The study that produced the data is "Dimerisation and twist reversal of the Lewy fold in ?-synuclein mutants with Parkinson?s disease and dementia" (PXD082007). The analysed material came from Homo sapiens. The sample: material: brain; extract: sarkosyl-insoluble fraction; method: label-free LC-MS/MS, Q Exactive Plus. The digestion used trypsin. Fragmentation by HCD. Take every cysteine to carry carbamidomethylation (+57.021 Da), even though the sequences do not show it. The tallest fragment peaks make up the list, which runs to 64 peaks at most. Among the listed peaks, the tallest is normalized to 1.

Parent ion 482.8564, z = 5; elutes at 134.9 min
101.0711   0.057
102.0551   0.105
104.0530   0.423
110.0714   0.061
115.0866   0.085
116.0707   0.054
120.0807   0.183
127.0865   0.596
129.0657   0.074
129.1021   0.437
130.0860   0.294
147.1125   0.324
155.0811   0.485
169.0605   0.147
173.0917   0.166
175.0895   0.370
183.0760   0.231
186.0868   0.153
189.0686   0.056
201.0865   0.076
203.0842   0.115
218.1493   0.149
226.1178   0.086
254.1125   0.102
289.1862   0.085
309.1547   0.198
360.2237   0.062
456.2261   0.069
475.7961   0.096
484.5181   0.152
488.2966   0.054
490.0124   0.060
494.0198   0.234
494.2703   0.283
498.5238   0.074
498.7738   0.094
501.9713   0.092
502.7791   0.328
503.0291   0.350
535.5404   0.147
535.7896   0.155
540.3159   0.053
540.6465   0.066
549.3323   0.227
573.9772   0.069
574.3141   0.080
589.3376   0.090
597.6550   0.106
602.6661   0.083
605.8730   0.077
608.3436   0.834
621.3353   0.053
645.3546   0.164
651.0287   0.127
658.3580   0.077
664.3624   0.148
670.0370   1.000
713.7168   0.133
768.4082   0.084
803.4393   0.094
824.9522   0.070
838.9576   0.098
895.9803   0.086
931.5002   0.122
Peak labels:
ion	m/z
y1 +K	147.1125
y2 +A	218.1493
y3 +A	289.1862
y4 +A	360.2237
y9²⁺	475.7961
y10²⁺ +F	549.3323
y11²⁺ +L	605.8730
y13³⁺ +RH	501.9713
y14³⁺ +D	540.3159
y15³⁺ +F	589.3376
y16³⁺ +G	608.3436
y17³⁺ +Q	651.0287
y18³⁺ +G	670.0370
y19³⁺ +M	713.7168
b2 +EA	201.0865
y1-H2O	129.1021
y1-NH3	130.0860
b2-H2O	183.0760
b3-H2O	254.1125
a1	102.0551
a2	173.0917
internal AM-CO	175.0895
internal GQ	186.0868
internal MG	189.0686
internal AM	203.0842
internal FALR	488.2966
Imm-Q	101.0711
Imm-M	104.0530
Imm-H	110.0714
Imm-F	120.0807
y14³⁺ iso1	540.6465
Best match: EAAMGQGFDRHLFALRHLAAAK (prob. 0.99)
Chemical formula: C107H168N34O28S
Precursor mass error: -1.3 ppm
Share of listed intensity explained: 56%
Backbone bonds with an ion: 15 of 21
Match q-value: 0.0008
Source protein: Carnitine O-palmitoyltransferase 2, mitochondrial (CPT2, P23786)
Position in protein: 545-566
Taxon: Homo sapiens
Neutral mass: 2409.246 Da
Residues the ladder does not order: E1-A2, R10-H11, A14-L18